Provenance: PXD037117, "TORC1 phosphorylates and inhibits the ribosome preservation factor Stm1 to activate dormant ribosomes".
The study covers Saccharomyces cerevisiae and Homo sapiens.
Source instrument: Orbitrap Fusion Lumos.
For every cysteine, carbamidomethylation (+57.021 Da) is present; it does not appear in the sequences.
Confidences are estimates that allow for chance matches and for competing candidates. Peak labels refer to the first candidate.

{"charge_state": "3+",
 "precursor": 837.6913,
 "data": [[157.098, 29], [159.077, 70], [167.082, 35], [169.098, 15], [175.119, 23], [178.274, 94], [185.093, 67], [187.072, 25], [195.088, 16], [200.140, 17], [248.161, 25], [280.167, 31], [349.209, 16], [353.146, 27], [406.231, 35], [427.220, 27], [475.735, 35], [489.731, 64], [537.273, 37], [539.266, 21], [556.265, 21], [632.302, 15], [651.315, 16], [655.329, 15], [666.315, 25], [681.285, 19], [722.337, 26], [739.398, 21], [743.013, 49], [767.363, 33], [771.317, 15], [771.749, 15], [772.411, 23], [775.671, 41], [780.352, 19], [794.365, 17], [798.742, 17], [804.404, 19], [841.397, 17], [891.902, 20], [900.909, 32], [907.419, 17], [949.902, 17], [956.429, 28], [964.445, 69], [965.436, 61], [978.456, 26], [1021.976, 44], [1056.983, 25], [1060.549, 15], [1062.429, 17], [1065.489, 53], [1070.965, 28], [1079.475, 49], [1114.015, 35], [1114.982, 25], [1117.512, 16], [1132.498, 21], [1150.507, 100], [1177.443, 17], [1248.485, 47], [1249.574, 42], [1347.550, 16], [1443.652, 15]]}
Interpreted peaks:
- 248.161: y(2)
- 349.209: y(3)
- 406.231: y(4)
- 537.273: y(5)
- 666.315: y(6)
- 767.363: y(7)
- 1062.429: y(10)
- 1177.443: y(11)
- 1248.485: y(12)
- 1347.550: y(13)
- 771.317: y(15)++
- 949.902: y(18)++
- 1070.965: y(20)++
- 775.671: y(22)+++
- 187.072: b(2)
- 841.397: b(8)
- 632.302: b(12)++
- 907.419: y(9)-H3PO4
- 964.445: y(10)-H3PO4
- 1079.475: y(11)-H3PO4
- 1150.507: y(12)-H3PO4
- 1249.574: y(13)-H3PO4
- 1443.652: y(15)-H3PO4
- 722.337: y(15)-H3PO4++
- 900.909: y(18)-H3PO4++
- 965.436: y(19)-H3PO4++
- 1021.976: y(20)-H3PO4++
- 1065.489: y(21)-H3PO4++
- 1114.015: y(22)-H3PO4++
- 353.146: b(4)-H2O
- 159.077: a(2)
- 157.098: int PS-CO
- 167.082: int PS-H2O
- 169.098: int AP
- 185.093: int PS
- 195.088: int GH
- 427.220: int PSLE
- 556.265: int PSLEE
- 655.329: int PSLEEV
Sequence: DAPSLEEVEGHVADGS[Phospho]ATEMGTTK (prob. 0.95)
Modified residues: phosphorylation on S16
Chemical formula: C99H160N27O45PS
Precursor mass error: +0.0 ppm
Share of listed intensity explained: 66%
Neutral mass: 2510.052 Da
Order taken from the database: D1-A2, P3-S4, L5-E6, E7-V8, G10-H11, G15-A17, T23-K24